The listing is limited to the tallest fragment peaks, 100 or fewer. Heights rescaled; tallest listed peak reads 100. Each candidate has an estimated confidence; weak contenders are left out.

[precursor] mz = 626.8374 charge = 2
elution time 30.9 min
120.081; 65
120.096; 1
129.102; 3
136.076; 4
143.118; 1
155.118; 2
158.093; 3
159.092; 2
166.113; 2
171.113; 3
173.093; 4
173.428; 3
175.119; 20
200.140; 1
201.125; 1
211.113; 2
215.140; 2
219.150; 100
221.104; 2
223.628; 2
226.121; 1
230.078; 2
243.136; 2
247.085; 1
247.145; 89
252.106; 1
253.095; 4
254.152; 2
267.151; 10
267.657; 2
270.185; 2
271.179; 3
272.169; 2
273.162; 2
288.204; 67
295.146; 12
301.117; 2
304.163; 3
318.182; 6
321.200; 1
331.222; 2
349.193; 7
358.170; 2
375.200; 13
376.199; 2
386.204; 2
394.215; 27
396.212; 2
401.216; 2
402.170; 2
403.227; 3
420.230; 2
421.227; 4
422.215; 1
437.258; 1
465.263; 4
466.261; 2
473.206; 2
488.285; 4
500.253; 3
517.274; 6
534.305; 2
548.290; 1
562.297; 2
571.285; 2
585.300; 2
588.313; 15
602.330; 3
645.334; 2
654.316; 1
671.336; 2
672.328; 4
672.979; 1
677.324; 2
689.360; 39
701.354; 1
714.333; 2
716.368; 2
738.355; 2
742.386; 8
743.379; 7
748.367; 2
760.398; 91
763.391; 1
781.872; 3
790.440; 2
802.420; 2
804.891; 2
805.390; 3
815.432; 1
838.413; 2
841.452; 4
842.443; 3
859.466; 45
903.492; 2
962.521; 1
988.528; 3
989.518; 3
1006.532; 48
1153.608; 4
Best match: VFFVATANDLR (prob. 99%)
PTMs: none; Elemental formula: C58H89N15O16; Monoisotopic mass: 1251.6612 Da; Mass error: -0.7 ppm; Share of listed intensity explained: 82%; Backbone bonds with an ion: 10 of 10; Protein: Lon protease (lon, Q8RHK0); Protein positions: 459-469
Marked peaks: 219.15 -> a2, 760.40 -> y7, 247.15 -> b2, 288.20 -> y2, 120.08 -> immonium F, 1006.53 -> y9, 859.47 -> y8, 689.36 -> y6, 394.22 -> b3, 175.12 -> y1, 588.31 -> y5, 295.15 -> internal-FF, 267.15 -> internal-FF-CO, 742.39 -> y7-H2O, 517.27 -> y4, 318.18 -> internal-FVA, 672.33 -> y6-NH3, 421.23 -> y8-H2O^2, 841.45 -> y8-H2O, 1153.61 -> y10, 173.09 -> internal-AT, 842.44 -> y8-NH3, 988.53 -> y9-H2O, 989.52 -> y9-NH3, 271.18 -> y2-NH3, 500.25 -> y4-NH3, 171.11 -> internal-VA, 158.09 -> y1-NH3, 403.23 -> y3, 386.20 -> y3-NH3, 571.29 -> y5-NH3, 301.12 -> internal-AND, 230.08 -> internal-ND, 143.12 -> internal-VA-CO

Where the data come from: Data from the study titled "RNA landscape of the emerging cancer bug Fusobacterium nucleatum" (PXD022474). The sample was obtained from Fusobacterium nucleatum subsp. nucleatum ATCC 23726. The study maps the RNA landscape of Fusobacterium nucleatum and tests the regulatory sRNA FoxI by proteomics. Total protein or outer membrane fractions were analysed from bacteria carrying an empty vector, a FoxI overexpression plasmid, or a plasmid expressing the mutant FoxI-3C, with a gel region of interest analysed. Enzyme used for proteolysis: trypsin. MS2 spectra: HCD, acquired on Orbitrap Fusion.